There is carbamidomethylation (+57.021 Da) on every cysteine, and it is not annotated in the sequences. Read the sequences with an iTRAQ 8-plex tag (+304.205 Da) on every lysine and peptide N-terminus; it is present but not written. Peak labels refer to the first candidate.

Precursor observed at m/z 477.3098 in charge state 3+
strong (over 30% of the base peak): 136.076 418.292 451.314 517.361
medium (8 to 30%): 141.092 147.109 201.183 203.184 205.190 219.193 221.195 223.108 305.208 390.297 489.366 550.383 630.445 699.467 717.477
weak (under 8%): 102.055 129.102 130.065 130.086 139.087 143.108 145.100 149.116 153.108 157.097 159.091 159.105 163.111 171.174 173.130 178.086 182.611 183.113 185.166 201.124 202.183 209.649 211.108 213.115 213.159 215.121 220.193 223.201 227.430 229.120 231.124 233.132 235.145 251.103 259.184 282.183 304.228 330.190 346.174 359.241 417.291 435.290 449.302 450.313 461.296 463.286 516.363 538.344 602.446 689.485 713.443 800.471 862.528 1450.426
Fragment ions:
136.076  immonium Y
213.159  int. VL
251.103  int. SY
305.208  intact tag
390.297  a1+
418.292  b1+
451.314  y1+
489.366  a2+
517.361  b2+
550.383  y2+
602.446  a3+
630.445  b3+
689.485  a4+
699.467  b4-H2O+
713.443  y3+
717.477  b4+
800.471  y4+
862.528  b5-H2O+
Possible identities:
  LVLSYVK, very high
Mods: only the fixed ones; Monoisotopic mass: 1428.9166 Da; Backbone bonds with an ion: 6 of 6; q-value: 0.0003; Residues the ladder does not order: none

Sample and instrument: Derived from Capra hircus. Sample details: strain: Anhui white goat; material: ovary; itraq mix: prepubertal and pubertal ovaries. The proteins underwent trypsin digestion. These spectra were measured on Q Exactive HF.